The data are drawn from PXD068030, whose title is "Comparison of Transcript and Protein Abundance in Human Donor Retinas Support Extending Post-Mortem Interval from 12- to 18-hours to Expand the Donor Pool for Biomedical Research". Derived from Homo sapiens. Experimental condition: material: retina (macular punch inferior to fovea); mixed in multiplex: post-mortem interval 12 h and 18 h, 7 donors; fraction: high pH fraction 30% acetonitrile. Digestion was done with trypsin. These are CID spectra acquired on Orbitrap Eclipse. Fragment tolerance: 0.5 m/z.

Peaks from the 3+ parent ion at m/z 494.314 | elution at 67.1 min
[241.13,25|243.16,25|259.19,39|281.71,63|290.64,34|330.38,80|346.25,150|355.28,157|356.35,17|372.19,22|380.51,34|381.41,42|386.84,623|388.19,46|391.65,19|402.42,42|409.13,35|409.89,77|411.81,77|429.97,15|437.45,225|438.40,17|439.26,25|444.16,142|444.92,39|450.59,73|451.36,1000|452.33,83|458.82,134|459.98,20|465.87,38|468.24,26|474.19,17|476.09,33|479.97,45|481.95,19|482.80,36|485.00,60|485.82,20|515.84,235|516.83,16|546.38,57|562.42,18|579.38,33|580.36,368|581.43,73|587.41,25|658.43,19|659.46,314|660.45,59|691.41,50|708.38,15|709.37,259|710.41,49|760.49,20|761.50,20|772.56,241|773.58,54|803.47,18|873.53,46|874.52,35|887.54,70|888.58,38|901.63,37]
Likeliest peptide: (tmtpro)-LQLLEEK(tmtpro) 95%
Mods: a TMTpro tag on the N-terminus and a TMTpro tag on K7
Monoisotopic mass: 1479.9158 Da
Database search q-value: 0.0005
Residues the ladder does not order: L1-Q2
Labelled peaks:
y3++ 355.28
b4++ 386.84
y4++ 411.81
y1 451.36
y1 isotope 452.33
b6++ 515.84
b2 546.38
y2 580.36
y2 isotope 581.43
b3 659.46
b3 isotope 660.45
y3-H2O 691.41
y3 709.37
y3 isotope 710.41
b4 772.56
b4 isotope 773.58
b5 901.63